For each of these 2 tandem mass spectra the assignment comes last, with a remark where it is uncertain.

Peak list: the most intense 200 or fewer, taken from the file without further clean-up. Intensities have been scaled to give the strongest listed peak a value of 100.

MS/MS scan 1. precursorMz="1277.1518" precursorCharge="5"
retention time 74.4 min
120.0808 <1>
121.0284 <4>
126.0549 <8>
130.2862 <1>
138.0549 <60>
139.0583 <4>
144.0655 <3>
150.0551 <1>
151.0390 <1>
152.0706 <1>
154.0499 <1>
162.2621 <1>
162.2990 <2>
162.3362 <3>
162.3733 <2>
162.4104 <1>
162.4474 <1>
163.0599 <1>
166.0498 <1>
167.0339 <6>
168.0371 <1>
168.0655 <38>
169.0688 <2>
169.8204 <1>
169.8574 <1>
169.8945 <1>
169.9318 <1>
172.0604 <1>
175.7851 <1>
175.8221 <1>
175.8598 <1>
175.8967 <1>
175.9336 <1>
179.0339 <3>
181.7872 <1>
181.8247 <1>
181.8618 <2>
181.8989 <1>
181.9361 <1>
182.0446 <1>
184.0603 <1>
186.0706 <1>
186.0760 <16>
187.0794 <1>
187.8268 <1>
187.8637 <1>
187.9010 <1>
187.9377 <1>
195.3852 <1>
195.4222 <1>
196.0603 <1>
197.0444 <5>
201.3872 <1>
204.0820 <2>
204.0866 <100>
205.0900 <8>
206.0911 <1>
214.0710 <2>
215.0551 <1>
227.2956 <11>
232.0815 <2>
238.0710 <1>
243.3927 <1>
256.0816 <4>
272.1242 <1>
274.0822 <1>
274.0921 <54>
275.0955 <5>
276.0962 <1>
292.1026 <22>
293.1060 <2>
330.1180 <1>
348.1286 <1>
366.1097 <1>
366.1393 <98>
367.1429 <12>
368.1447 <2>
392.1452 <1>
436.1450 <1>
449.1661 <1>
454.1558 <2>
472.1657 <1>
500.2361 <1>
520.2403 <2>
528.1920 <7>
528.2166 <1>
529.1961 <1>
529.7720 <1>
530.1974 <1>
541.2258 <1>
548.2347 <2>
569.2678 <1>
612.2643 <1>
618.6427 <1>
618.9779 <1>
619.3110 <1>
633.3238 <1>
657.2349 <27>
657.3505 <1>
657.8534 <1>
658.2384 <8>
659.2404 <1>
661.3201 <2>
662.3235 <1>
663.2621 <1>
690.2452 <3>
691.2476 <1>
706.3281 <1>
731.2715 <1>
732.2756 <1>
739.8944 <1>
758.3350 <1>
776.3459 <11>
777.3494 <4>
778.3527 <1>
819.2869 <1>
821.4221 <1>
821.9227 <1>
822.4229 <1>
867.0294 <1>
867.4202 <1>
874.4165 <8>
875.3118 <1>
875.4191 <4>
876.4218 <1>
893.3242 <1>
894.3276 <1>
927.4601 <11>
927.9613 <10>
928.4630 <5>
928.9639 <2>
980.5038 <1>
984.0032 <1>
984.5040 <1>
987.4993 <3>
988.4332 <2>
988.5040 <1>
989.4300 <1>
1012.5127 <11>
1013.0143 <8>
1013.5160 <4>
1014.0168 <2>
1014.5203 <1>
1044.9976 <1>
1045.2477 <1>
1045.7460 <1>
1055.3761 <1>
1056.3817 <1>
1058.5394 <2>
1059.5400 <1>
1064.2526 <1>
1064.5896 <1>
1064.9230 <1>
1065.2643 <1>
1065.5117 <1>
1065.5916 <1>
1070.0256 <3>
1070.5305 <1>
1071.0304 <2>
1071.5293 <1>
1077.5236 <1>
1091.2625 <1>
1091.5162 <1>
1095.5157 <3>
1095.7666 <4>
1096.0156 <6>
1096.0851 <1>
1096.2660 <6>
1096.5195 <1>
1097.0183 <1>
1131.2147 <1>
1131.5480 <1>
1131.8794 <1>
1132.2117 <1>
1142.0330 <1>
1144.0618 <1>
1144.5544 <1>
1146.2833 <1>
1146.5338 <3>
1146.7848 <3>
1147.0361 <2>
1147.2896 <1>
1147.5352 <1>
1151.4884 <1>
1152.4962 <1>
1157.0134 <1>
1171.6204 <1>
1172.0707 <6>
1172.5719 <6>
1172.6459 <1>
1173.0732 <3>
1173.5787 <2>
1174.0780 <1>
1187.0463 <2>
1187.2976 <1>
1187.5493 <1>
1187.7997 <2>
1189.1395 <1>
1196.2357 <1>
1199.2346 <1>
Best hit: no reliable match
Precursor neutral mass: 6380.723 Da

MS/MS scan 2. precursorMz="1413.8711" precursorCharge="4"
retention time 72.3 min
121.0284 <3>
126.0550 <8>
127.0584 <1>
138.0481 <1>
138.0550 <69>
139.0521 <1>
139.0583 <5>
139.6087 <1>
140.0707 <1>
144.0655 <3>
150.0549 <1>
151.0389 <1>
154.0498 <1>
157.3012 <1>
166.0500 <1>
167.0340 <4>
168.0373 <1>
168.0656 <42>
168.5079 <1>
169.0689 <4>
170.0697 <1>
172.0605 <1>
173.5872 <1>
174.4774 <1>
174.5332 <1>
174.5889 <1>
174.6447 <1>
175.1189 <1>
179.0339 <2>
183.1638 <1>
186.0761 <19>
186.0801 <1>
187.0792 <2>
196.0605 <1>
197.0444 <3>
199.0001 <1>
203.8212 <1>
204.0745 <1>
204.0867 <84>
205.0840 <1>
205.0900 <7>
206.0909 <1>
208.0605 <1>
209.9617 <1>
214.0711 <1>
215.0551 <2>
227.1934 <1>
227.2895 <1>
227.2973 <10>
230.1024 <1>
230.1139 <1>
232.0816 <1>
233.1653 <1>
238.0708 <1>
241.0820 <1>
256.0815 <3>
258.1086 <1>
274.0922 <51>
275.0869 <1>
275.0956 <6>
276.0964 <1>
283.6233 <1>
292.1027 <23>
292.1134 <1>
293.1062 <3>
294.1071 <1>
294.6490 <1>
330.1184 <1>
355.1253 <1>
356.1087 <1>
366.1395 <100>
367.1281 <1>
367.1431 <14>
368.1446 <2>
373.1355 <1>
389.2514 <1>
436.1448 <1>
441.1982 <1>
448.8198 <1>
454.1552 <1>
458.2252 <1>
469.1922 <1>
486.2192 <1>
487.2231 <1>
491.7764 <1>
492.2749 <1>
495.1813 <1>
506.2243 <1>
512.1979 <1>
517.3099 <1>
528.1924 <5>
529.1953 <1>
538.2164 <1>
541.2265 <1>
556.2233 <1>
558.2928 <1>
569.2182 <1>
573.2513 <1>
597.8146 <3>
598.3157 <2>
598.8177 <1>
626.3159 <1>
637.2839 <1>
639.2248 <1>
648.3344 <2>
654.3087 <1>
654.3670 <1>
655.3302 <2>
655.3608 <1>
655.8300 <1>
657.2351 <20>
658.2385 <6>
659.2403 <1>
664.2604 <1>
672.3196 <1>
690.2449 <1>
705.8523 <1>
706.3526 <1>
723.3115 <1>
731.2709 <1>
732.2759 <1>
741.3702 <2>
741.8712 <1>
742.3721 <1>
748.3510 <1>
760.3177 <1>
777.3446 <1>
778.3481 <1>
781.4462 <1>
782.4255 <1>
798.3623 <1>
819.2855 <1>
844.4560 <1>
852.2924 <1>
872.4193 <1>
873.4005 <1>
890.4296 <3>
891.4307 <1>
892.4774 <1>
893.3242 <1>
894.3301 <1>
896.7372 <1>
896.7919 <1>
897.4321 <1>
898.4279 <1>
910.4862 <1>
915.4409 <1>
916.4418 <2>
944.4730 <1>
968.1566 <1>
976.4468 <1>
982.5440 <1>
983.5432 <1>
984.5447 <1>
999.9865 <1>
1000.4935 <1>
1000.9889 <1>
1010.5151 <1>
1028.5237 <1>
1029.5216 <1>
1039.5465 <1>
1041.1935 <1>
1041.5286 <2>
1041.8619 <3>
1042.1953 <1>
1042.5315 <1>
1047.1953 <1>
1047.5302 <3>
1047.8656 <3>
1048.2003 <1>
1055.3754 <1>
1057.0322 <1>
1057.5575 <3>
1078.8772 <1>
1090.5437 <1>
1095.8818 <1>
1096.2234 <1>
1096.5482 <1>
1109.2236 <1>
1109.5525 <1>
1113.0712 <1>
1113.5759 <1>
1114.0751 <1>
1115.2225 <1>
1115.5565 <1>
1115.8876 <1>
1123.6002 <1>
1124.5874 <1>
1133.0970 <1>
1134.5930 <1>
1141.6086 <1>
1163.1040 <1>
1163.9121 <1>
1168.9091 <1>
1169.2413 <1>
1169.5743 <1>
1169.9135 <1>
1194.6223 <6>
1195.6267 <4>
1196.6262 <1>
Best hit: no reliable match
Precursor neutral mass: 5651.455 Da

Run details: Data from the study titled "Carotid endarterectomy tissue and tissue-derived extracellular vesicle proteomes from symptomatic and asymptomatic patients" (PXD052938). Taxon: Homo sapiens. The protease used was trypsin. Data were collected with HCD fragmentation on Orbitrap Exploris 480.